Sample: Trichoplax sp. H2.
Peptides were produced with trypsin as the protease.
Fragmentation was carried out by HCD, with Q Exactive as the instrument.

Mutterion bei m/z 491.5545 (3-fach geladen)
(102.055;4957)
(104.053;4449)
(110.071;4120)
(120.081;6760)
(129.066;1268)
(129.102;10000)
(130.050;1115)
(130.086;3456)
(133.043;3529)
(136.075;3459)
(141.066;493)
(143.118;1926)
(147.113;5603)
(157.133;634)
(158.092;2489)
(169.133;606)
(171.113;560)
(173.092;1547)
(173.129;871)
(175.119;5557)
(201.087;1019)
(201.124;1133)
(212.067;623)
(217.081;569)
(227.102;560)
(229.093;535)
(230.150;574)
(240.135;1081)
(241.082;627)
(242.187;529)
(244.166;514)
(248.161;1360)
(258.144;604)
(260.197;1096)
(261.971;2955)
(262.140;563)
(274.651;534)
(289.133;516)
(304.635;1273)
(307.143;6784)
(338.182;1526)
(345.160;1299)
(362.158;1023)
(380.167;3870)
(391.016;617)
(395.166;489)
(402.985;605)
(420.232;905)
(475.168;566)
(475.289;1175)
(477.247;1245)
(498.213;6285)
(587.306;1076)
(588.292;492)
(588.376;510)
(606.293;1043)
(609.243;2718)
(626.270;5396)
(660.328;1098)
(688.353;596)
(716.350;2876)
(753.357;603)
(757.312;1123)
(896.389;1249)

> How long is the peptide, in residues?
11 residues.

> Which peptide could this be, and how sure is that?
KLSEEEMQC[Carbamidomethyl]YR, probability 99%

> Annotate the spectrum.
ion	m/z
y1 +R	175.119
y2 +Y	338.182
y3 +C[Carbamidomethyl]	498.213
y4 +Q	626.270
y5 +M	757.312
b2 +KL	242.187
b5 +SEE	587.306
b6 +E	716.350
y1-NH3	158.092
y4-NH3	609.243
a6	688.353
internal SEEE	475.168
Imm-E	102.055
Imm-M	104.053
Imm-C(cam)	133.043
Imm-Y	136.075

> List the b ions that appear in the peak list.
b2, b5 and b6.

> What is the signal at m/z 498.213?
m/z 498.213 corresponds to y3, i.e. the last 3 residues (CYR), charge 1+.

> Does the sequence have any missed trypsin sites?
Yes; the enzyme missed 1, after K1.

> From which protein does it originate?
AB hydrolase-1 domain-containing protein (TRIADDRAFT_64295, B3S950, Trichoplax adhaerens), residues 191 to 201.